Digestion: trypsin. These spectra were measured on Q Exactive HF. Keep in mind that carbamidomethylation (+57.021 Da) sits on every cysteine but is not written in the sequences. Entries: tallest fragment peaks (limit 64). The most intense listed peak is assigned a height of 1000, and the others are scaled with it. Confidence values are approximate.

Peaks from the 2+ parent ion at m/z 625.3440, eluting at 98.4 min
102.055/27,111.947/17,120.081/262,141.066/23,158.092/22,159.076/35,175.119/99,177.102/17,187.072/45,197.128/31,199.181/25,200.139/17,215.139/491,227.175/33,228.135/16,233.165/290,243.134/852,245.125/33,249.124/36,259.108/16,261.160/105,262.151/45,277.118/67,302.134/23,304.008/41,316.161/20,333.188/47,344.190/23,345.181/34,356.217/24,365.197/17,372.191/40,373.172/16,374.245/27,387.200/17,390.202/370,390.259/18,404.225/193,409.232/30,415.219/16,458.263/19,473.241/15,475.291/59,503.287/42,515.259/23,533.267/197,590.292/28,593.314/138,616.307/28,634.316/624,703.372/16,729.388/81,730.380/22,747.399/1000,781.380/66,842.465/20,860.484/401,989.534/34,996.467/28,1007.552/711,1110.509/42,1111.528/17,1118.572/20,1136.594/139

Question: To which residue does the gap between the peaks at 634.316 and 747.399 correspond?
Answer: A residue mass of 113.084, that of leucine or isoleucine (L/I), matches the observed gap of 113.083.

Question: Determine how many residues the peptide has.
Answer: Residue count: 11.

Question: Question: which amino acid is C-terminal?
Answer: Residue: arginine (R).

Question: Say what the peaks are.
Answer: y1 175.119 | y2 262.151 | y3 333.188 | y4 404.225 | y5 533.267 | y6 634.316 | y7 747.399 | y8 860.484 | y9 1007.552 | y10 1136.594 | b2 243.134 | b3 390.202 | b4 503.287 | y1-NH3 158.092 | y2-NH3 245.125 | y3-NH3 316.161 | y4-NH3 387.200 | y5-H2O 515.259 | y6-H2O 616.307 | y7-H2O 729.388 | y7-NH3 730.380 | y7-H2O(2+) 365.197 | y8-H2O 842.465 | y9-H2O 989.534 | b3-H2O 372.191 | a2 215.139 | a4 475.291 | int(AS-H2O) 141.066 | int(AS) 159.076 | int(IL-CO) 199.181 | int(IL) 227.175 | int(FI-CO) 233.165 | int(EF-CO) 249.124 | int(EF-H2O) 259.108 | int(FI) 261.160 | int(EF) 277.118 | int(TEA) 302.134 | int(TEAA) 373.172 | int(FIL) 374.245 | int(LTEA) 415.219 | Imm-E 102.055 | Imm-F 120.081

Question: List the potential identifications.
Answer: IEFILTEAASR
Estimated confidence: 99%
Close rivals: none found